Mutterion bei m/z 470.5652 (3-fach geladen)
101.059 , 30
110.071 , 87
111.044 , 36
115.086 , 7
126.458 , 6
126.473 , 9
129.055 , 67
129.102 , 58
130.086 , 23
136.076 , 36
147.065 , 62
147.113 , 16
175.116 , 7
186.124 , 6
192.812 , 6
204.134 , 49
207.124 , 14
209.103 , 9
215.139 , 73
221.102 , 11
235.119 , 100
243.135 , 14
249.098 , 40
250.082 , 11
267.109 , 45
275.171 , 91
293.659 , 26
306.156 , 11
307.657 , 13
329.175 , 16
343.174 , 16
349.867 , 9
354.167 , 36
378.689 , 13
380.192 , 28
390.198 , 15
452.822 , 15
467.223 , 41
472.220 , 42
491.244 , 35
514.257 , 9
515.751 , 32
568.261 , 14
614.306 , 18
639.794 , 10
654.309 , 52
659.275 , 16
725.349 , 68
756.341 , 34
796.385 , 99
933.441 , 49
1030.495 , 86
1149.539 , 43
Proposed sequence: IEHPHAAYTDAGK
ID confidence: secure, 99%
Modifications: none | Mass error: +0.2 ppm | Bond coverage: 11 of 12 | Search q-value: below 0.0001 | Species: Sordaria macrospora | Order taken from the database: I1-E2
Fragment matches:
101.059 , 30 (?)
110.071 , 87 (Imm-H)
111.044 , 36 (?)
115.086 , 7 (?)
126.458 , 6 (?)
126.473 , 9 (?)
129.055 , 67 (?)
129.102 , 58 (y1-H2O)
130.086 , 23 (y1-NH3)
136.076 , 36 (Imm-Y)
147.065 , 62 (?)
147.113 , 16 (y1)
175.116 , 7 (?)
186.124 , 6 (y2-H2O)
192.812 , 6 (?)
204.134 , 49 (y2)
207.124 , 14 (internal HP-CO)
209.103 , 9 (internal HA)
215.139 , 73 (a2)
221.102 , 11 (?)
235.119 , 100 (internal HP)
243.135 , 14 (b2)
249.098 , 40 (internal EH-H2O)
250.082 , 11 (?)
267.109 , 45 (internal EH)
275.171 , 91 (y3)
293.659 , 26 (?)
306.156 , 11 (internal PHA)
307.657 , 13 (b5^2+)
329.175 , 16 (?)
343.174 , 16 (b6^2+)
349.867 , 9 (?)
354.167 , 36 (?)
378.689 , 13 (b7^2+)
380.192 , 28 (b3)
390.198 , 15 (y4)
452.822 , 15 (?)
467.223 , 41 (y9^2+)
472.220 , 42 (?)
491.244 , 35 (y5)
514.257 , 9 (?)
515.751 , 32 (y10^2+)
568.261 , 14 (b10^2+)
614.306 , 18 (b5)
639.794 , 10 (y12-H2O^2+)
654.309 , 52 (y6)
659.275 , 16 (?)
725.349 , 68 (y7)
756.341 , 34 (?)
796.385 , 99 (y8)
933.441 , 49 (y9)
1030.495 , 86 (y10)
1149.539 , 43 (y11-H2O)

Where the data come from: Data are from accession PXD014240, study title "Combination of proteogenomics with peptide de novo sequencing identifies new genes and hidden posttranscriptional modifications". Species: Sordaria macrospora. Sample details: strain: R19027 (wild type); genotype: wild type; genome: PRJNA391581; material: mycelium; time: 7 days; medium: BMM liquid medium; method: trypsin digestion, pH 8. Proteins were subjected to digestion with trypsin.